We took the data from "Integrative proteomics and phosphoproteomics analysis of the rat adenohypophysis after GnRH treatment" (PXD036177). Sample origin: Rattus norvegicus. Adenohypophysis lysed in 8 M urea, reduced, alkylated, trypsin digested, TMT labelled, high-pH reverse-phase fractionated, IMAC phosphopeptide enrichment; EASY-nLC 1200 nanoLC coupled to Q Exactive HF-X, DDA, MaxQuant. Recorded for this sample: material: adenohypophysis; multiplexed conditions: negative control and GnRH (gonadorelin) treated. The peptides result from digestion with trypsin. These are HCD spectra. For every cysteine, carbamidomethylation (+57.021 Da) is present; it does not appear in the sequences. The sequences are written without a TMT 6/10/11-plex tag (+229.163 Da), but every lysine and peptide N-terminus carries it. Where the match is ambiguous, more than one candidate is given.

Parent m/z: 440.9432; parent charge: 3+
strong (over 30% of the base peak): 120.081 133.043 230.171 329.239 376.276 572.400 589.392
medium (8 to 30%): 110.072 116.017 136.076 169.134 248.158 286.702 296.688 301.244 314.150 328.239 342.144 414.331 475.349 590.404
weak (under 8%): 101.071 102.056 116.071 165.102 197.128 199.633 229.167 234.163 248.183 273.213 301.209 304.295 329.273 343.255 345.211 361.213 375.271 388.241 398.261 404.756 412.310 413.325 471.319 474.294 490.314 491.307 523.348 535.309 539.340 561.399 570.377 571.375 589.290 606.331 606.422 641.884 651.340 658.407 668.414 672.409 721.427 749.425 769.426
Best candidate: VLFCPVK
Match confidence: highly likely, 85%
Mods: only the fixed ones
Cleavages seen: 5 of 6
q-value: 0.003
Residues the ladder does not order: L2-F3
Assigned peaks: y1 (376.276), y2 (475.349), y3 (572.400), y3(2+) (286.702), b1 (329.239), b3 (589.392), b4 (749.425), b3-18 (571.375), a1 (301.244), a2 (414.331), a3 (561.399), a4 (721.427), int(PV-28) (169.134), int(PV) (197.128), imm F (120.081), imm C(cam) (133.043), cleaved tag (230.171)